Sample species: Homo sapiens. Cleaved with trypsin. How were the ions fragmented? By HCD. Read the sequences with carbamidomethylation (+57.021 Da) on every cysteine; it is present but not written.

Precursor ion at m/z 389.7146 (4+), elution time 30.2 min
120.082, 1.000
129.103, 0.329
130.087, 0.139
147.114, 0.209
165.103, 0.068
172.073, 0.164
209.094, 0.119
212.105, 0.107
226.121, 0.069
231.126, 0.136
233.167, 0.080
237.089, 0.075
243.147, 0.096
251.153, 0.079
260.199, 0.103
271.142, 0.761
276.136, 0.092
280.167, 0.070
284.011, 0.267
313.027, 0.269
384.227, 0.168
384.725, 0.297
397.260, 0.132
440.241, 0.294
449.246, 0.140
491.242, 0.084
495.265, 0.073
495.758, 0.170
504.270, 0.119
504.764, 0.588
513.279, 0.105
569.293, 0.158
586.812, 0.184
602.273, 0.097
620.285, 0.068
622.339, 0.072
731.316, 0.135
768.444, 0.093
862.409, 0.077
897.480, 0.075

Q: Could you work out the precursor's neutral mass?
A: By the relation M = (m/z − 1.00728) × 4, M is 1554.829 Da.

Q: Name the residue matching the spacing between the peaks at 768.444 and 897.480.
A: Peak-to-peak difference 129.036; matches glutamate (E), residue mass 129.043.

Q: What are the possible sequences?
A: NGVIFQEGGEKHLK
Probability correct: 99%
Next best: n/a

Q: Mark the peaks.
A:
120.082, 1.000 immonium F
129.103, 0.329 y1-H2O+
130.087, 0.139 y1-NH3+
147.114, 0.209 y1+
165.103, 0.068 unknown
172.073, 0.164 b2+
209.094, 0.119 unknown
212.105, 0.107 unknown
226.121, 0.069 unknown
231.126, 0.136 unknown
233.167, 0.080 unknown
237.089, 0.075 unknown
243.147, 0.096 a3+
251.153, 0.079 internal-HL
260.199, 0.103 y2+
271.142, 0.761 b3+
276.136, 0.092 internal-FQ
280.167, 0.070 unknown
284.011, 0.267 unknown
313.027, 0.269 unknown
384.227, 0.168 b4+
384.725, 0.297 y7++
397.260, 0.132 y3+
440.241, 0.294 y8-H2O++
449.246, 0.140 y8++
491.242, 0.084 unknown
495.265, 0.073 unknown
495.758, 0.170 unknown
504.270, 0.119 y9-H2O++
504.764, 0.588 y9-NH3++
513.279, 0.105 y9++
569.293, 0.158 unknown
586.812, 0.184 y10++
602.273, 0.097 unknown
620.285, 0.068 unknown
622.339, 0.072 unknown
731.316, 0.135 unknown
768.444, 0.093 y7+
862.409, 0.077 unknown
897.480, 0.075 y8+

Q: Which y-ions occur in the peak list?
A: y1, y2, y3, y7, y8, y9 and y10.

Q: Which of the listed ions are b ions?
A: b2, b3 and b4.